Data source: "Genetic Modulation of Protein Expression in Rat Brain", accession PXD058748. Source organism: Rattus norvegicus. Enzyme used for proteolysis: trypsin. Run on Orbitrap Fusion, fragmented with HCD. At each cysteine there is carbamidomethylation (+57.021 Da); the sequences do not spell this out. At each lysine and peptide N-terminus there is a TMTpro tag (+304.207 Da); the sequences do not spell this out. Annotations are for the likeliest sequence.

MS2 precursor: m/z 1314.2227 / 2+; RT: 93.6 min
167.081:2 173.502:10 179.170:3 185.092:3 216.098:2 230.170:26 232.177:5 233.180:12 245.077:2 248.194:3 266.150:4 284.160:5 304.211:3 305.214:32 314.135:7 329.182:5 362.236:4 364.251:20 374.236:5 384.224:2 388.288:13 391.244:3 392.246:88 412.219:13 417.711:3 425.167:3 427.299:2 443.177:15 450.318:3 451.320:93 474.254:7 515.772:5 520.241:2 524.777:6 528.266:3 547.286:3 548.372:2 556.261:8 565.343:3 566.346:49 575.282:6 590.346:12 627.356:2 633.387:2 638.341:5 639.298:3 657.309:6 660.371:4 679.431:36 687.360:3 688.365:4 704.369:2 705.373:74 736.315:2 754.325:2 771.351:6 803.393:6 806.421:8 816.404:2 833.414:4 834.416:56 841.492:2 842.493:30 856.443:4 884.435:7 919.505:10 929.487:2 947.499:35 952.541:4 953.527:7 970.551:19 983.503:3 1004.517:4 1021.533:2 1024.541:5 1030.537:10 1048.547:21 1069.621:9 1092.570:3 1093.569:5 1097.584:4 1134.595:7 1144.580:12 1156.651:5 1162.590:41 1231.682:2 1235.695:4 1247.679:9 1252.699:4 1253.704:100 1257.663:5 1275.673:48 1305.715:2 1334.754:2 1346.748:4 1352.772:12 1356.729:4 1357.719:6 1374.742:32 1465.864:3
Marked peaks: y1 (451.320), y2 (566.346), y3 (679.431), y4 (842.493), y5 (970.551), y6 (1069.621), y7 (1156.651), y8 (1253.704), y9 (1352.772), y10 (1465.864), b1 (392.246), b3 (590.346), b4 (705.373), b5 (834.416), b6 (947.499), b7 (1048.547), b8 (1162.590), b9 (1275.673), b10 (1374.742), y5-H2O (952.541), y5-NH3 (953.527), y8-H2O (1235.695), y9-H2O (1334.754), b4-H2O (687.360), b5-H2O (816.404), b6-H2O (929.487), b7-H2O (1030.537), b8-H2O (1144.580), b9-H2O (1257.663), b10-H2O (1356.729), b10-NH3 (1357.719), a1 (364.251), a5 (806.421), a6 (919.505), a8 (1134.595), a9 (1247.679), a10 (1346.748), p-NH3++ (1305.715), internal PS-H2O (167.081), internal PS (185.092), internal TN (216.098), internal DE (245.077), internal VPS-H2O (266.150), internal VPS (284.160), internal PTD (314.135), internal ITN (329.182), internal PSVQ (412.219), internal PTDE (443.177), internal QYLD (520.241), internal PTDEI (556.261), internal PSVQY (575.282), internal PTDEIT (657.309), internal PSVQYL (688.365), intact tag (305.214)
Candidates: {"SPTDEITNLVPSVQYLDK": "high"}
Modified residues: only the fixed ones; Theoretical neutral mass: 2626.4351 Da; Bonds covered: 16 of 17; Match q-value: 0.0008; Protein's organism: Rattus norvegicus; Residues whose order the peaks leave open: P2-T3